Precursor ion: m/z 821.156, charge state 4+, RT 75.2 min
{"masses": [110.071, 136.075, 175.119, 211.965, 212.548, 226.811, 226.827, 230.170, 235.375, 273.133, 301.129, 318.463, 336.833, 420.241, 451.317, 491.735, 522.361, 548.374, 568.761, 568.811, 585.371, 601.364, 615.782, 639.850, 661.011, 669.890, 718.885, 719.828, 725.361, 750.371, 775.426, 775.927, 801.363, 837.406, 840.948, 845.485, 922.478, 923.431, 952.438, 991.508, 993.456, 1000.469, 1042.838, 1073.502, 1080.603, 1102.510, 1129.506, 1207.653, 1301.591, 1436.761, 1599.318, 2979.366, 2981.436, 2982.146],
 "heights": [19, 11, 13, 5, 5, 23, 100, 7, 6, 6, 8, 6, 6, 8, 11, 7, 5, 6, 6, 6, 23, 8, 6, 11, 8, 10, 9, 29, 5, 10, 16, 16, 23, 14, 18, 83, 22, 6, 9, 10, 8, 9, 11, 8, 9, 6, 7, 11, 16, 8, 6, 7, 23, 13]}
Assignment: [+304.2071]-DWSGSYETAHYMLGTAAGPHPYPTIVR (0.99)
Mods: a TMTpro tag on the N-terminus
Molecular formula: C143[13C]7H218N36[15N]2O43S
Calculated monoisotopic mass: 3280.5936 Da
Observed mass: 3280.595 Da
Order taken from the database: W2-G4, T8-A9, G14-T15, G18-H20, P21-Y22, P23-V26
Explained peaks: 845.485 [y7]; 719.828 [b10^2]; 585.371 [y5]; 801.363 [b11^2]; 922.478 [y17^2]; 110.071 [imm. H]; 840.948 [y16^2]; 775.927 [y15^2 13C]; 1301.591 [b9]; 775.426 [y15^2]; 837.406 [b5]; 175.119 [y1]; 1207.653 [y11]; 136.075 [imm. Y]; 639.850 [y12^2]; 750.371 [b4]; 1000.469 [b6]; 718.885 [y14^2]; 301.129 [int(HY)]; 1073.502 [b17^2]; 1436.761 [y14]; 993.456 [b15-18^2]; 420.241 [b1]; 661.011 [y18^3]; 1129.506 [b7]; 273.133 [int(HY-28)]; 923.431 [b13^2]; 568.811 [y10^2]

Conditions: Proteolytic enzyme: trypsin. Data acquired on Orbitrap Fusion Lumos.